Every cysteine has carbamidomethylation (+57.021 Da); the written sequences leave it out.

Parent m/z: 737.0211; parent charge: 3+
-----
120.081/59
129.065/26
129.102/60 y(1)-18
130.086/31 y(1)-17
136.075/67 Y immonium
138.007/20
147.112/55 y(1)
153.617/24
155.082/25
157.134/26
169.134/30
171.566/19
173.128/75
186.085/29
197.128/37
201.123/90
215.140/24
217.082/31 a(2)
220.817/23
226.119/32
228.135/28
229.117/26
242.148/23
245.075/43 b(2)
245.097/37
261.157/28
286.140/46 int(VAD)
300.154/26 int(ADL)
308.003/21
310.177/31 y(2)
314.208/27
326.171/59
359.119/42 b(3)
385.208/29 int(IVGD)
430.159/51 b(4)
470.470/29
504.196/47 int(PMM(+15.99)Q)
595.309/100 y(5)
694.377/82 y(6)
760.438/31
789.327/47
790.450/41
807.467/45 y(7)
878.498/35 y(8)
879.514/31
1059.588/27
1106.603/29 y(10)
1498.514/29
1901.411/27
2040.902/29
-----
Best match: DENAPMM(+15.99)QVADLAIVGDLYK
Est. probability: 50%
Runners-up: DENAPM(+15.99)MQVADLAIVGDLYK, 45%
Measured neutral mass: 2208.041 Da

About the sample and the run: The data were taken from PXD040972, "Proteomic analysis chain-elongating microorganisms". Sample details: organism: Clostridium kluyveri-dominated enrichment culture; material: cell pellet; medium: mineral medium. enzyme=trypsin. Spectra were recorded on Q Exactive using HCD fragmentation.